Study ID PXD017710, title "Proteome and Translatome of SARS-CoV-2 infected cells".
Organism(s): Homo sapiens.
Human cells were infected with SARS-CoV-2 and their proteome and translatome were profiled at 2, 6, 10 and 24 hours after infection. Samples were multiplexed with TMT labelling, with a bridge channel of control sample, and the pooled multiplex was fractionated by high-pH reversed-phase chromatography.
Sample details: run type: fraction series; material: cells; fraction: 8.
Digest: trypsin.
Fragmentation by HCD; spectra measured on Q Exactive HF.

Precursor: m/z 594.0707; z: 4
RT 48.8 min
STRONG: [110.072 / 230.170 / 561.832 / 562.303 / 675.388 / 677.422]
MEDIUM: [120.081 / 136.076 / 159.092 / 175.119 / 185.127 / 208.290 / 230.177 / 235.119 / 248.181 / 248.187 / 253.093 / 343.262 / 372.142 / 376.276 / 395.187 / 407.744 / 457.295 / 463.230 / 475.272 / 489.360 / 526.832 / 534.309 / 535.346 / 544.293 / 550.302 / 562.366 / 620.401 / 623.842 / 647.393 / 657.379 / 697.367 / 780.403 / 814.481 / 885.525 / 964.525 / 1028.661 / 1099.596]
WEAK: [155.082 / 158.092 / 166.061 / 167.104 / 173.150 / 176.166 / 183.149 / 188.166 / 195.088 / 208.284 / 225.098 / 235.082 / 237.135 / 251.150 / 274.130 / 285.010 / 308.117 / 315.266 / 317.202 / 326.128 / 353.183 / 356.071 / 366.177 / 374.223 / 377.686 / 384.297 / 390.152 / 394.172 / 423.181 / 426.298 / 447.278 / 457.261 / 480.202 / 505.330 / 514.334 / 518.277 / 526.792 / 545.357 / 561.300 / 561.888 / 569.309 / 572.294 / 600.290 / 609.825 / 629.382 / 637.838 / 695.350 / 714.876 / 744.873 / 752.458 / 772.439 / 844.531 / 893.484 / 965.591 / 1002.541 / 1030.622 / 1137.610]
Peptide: (+229.16)-SGTSIPLHDHPGMHGMLK(+229.16)
How sure: secure, 99%
Runners-up: nothing close
Monoisotopic mass: 2372.2499 Da; Error: +1.6 ppm; Share of listed intensity explained: 57%; Bond coverage: 16 of 17; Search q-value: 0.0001; Source protein: 2-aminoethanethiol dioxygenase (ADO, Q96SZ5); Residues: 105-122; Species: Homo sapiens; Precursor neutral mass: 2372.254 Da
Interpreted peaks: H immonium 110.07; internal PG 155.08; internal HG 195.09; internal HD-CO 225.10; tag ion 230.17; internal HP 235.12; internal LH 251.15; internal HD 253.09; b1 317.20; internal GMH 326.13; internal LHD 366.18; b2 374.22; y1 376.28; internal HDH 390.15; y5(2+) 407.74; internal HPGM 423.18; a3 447.28; b3-H2O 457.26; internal PLHD 463.23; b3 475.27; internal PGMHG 480.20; y2 489.36; a4 534.31; b4-H2O 544.29; y8(2+) 550.30; b4 562.30; b9(2+) 569.31; internal PLHDH 600.29; y3 620.40; b10(2+) 637.84; a5 647.39; b5-H2O 657.38; b5 675.39; y4 677.42; b12(2+) 714.88; y11(2+) 744.87; b6 772.44; b13(2+) 780.40; y5 814.48; b7 885.53; y7 1002.54; y8 1099.60; b9 1137.61